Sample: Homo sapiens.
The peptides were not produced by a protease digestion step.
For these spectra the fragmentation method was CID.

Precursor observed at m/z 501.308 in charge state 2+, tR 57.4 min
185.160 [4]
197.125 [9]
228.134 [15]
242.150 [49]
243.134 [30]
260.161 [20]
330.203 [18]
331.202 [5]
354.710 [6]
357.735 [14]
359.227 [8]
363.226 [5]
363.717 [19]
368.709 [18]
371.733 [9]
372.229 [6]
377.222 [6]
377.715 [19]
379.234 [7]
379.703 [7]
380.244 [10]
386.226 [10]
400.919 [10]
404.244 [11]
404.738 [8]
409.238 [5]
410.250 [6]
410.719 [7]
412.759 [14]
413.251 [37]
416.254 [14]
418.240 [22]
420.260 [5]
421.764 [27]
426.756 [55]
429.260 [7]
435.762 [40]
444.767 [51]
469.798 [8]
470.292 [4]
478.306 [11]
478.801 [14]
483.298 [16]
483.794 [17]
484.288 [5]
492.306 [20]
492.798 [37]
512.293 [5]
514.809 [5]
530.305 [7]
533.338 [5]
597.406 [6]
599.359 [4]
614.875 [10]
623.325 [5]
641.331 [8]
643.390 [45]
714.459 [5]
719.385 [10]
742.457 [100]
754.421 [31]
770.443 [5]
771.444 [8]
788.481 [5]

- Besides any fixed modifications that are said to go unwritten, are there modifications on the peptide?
  No, none.

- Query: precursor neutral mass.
  Subtract 1.00728 from the m/z and multiply the result by 2: 1000.601 Da.

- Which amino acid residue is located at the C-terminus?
  Leucine or isoleucine [L/I].

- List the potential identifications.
  GRSKTIVQL
Estimated confidence: very high

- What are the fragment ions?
    242.150 y2-H2O
  243.134 y2-NH3
  260.161 y2
  359.227 y3
  371.733 b7++
  426.756 b8-H2O++
  429.260 b4
  435.762 b8++
  492.306 prec-H2O++
  492.798 prec-NH3++
  512.293 b5-H2O
  530.305 b5
  643.390 b6
  714.459 a7
  742.457 b7
  788.481 y7

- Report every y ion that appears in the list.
  y2, y3 and y7.